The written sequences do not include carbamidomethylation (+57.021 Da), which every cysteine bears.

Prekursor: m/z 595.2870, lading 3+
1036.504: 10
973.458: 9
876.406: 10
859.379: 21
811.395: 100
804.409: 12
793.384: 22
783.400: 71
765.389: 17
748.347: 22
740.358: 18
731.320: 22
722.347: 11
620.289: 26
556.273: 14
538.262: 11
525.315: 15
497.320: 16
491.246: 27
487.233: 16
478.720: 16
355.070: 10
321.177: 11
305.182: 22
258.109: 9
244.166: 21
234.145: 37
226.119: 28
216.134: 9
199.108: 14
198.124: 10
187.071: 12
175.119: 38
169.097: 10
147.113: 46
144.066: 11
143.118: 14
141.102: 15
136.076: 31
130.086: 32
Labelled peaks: 147.113 (y1 +K); 234.145 (y2 +S); 305.182 (y3 +A); 491.246 (y5 +GE); 620.289 (y6 +E); 748.347 (y7 +Q); 876.406 (y8 +Q); 973.458 (y9 +P); 487.233 (y9^2); 556.273 (b4); 740.358 (b6 +PS); 811.395 (b7 +A); 1036.504 (b9 +PQ); 130.086 (y1-NH3); 216.134 (y2-H2O); 731.320 (y7-NH3); 859.379 (y8-NH3); 478.720 (y9-NH3^2); 538.262 (b4-H2O); 722.347 (b6-H2O); 793.384 (b7-H2O); 144.066 (a1); 783.400 (a7); 141.102 (int(AP-CO)); 169.097 (int(AP)); 187.071 (int(EG)); 198.124 (int(PQ-CO)); 226.119 (int(PQ)); 258.109 (int(QE))
First choice: [Acetyl]-EDLRPSAPQQEGEASK
Reliability: confident, 99%
Also possible: nothing close
PTMs: acetylation on the N-terminus; Molecular formula: C73H118N22O30; Calculated mass: 1782.8384 Da; Matched intensity: 77%; Taxon: Homo sapiens; Residues the ladder does not order: E1-R4, P5-S6, G12-E13

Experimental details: The sample comes from Homo sapiens. Recorded for this sample: clinical group: histologically normal; time: fetal; material: ovary; extract: SDS-PAGE gel protein fractionation; method: gel fractionation, LTQ Orbitrap Velos; fraction: 23. Proteins were cut into peptides with trypsin. Precursors were fragmented using HCD.